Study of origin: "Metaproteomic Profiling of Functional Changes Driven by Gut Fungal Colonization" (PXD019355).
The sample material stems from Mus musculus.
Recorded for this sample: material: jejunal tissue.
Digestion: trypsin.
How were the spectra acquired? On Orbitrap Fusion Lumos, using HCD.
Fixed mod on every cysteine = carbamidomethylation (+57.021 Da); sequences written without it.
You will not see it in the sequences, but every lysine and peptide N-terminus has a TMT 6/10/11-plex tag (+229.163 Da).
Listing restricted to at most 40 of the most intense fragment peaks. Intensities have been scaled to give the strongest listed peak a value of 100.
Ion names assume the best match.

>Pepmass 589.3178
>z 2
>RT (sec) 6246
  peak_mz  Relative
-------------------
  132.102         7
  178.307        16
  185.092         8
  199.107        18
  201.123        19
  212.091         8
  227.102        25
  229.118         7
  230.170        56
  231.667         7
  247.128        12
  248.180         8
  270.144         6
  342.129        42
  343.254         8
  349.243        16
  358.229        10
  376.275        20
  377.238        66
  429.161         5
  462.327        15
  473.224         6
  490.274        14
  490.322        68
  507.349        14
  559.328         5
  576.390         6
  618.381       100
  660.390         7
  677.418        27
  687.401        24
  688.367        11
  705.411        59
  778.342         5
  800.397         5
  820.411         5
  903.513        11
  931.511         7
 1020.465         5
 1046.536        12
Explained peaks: y1 +L = 132.102 | y2 +D = 247.128 | y4 +PE = 473.224 | b1 +F = 377.238 | b2 +I = 490.322 | b3 +Q = 618.381 | b4 +S = 705.411 | b6 +PE = 931.511 | b7 +D = 1046.536 | y2-H2O = 229.118 | b4-H2O = 687.401 | a1 = 349.243 | a2 = 462.327 | a4 = 677.418 | a6 = 903.513 | internal-SP = 185.092 | internal-PE-CO = 199.107 | internal-PE = 227.102 | internal-PED = 342.129 | internal-SPED = 429.161 | cleaved tag = 230.170
Proposed peptide: FIQSPEDL, 99%
Chemical formula: C51[13C]4H85N10[15N]O17
Precursor error: -1.6 ppm
Share of listed intensity explained: 77%
Bonds covered: 6 of 7
Peptide ends: one end was not made by the enzyme
Order taken from the database: P5-E6